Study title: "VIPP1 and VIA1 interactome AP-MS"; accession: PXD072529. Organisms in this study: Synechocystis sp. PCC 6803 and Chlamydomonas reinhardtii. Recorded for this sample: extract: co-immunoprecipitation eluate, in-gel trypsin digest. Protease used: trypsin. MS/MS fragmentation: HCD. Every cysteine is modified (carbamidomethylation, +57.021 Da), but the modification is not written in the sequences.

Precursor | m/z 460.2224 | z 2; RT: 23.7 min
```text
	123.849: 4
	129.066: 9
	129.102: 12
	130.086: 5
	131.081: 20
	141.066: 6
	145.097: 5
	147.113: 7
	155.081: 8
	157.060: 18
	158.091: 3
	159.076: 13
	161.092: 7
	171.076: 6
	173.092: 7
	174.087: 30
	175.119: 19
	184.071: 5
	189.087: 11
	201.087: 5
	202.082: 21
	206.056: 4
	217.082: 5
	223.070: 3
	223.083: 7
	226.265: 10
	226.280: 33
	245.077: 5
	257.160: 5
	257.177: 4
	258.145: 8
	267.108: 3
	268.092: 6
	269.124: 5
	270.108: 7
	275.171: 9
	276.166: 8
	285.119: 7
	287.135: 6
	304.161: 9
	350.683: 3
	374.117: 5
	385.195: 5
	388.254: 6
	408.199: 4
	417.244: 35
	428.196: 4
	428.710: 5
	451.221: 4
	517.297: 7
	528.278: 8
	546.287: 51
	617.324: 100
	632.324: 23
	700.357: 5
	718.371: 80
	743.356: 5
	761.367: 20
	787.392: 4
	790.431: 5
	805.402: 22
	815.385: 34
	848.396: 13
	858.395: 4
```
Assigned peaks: 147.113 is y1 +K, 275.171 is y2 +Q, 388.254 is y3 +L, 517.297 is y4 +E, 632.324 is y5 +D, 761.367 is y6 +E, 848.396 is y7 +S, 159.076 is b2 +AS, 129.102 is y1-H2O, 130.086 is y1-NH3, 257.160 is y2-H2O, 258.145 is y2-NH3, 743.356 is y6-H2O, 141.066 is b2-H2O, 270.108 is b3-H2O, 131.081 is a2
Match: ASEDELQK, probability 99%
Elemental formula: C37H62N10O17 | Monoisotopic mass: 918.4294 Da | Explained intensity: 20% | Bond coverage: 7 of 7 | Source protein: malate dehydrogenase (NADP(+)) (NADP-mdh, Q9FNS5) | Measured neutral mass: 918.430 Da | Residues whose order the peaks leave open: none